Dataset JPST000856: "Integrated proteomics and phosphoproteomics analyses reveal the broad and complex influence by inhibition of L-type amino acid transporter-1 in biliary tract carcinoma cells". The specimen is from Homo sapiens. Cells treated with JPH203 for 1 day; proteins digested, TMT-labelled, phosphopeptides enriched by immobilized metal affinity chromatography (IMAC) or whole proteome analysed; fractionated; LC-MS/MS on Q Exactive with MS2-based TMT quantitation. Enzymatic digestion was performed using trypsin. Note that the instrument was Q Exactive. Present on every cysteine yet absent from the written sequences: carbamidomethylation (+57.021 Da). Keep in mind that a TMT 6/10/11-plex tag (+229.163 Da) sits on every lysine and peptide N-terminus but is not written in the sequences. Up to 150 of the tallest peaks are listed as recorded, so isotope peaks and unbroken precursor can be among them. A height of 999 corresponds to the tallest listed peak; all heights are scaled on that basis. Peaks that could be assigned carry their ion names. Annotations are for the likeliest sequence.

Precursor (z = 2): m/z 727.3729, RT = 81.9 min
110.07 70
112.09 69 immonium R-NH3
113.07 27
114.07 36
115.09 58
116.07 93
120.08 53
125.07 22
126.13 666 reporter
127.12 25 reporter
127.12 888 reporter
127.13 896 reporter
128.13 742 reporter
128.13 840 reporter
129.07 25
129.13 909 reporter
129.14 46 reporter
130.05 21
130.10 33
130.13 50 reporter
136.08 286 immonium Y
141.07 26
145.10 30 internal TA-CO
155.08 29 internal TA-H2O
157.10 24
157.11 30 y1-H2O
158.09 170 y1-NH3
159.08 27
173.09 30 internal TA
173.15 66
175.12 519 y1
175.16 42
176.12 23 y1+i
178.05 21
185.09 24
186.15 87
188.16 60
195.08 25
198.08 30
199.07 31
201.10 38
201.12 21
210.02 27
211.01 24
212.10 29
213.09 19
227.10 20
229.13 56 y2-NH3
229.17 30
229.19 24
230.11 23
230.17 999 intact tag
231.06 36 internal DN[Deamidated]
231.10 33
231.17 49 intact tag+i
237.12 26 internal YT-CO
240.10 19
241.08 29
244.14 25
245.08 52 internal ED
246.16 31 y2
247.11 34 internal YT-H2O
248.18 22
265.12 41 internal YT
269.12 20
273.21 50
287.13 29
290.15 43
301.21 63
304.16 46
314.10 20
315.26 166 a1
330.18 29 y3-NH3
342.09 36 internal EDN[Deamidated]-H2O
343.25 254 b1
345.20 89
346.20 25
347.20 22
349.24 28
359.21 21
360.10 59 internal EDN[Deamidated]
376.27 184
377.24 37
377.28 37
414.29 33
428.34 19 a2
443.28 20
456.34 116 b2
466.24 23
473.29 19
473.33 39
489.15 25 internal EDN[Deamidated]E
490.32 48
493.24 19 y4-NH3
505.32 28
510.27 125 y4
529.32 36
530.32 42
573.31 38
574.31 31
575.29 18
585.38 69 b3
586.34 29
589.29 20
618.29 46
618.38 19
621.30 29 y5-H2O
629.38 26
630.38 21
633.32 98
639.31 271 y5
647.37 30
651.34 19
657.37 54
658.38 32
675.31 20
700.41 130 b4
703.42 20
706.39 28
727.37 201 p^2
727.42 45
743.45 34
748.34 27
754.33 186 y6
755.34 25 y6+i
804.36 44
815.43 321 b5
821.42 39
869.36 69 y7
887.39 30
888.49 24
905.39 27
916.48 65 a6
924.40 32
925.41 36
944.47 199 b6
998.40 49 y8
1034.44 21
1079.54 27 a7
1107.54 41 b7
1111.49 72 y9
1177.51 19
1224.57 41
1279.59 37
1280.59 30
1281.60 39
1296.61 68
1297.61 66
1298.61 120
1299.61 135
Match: LIEDN[Deamidated]EYTAR (99%)
Error: +0.9 ppm
Explained intensity: 73%
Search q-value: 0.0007
Residues whose order the peaks leave open: none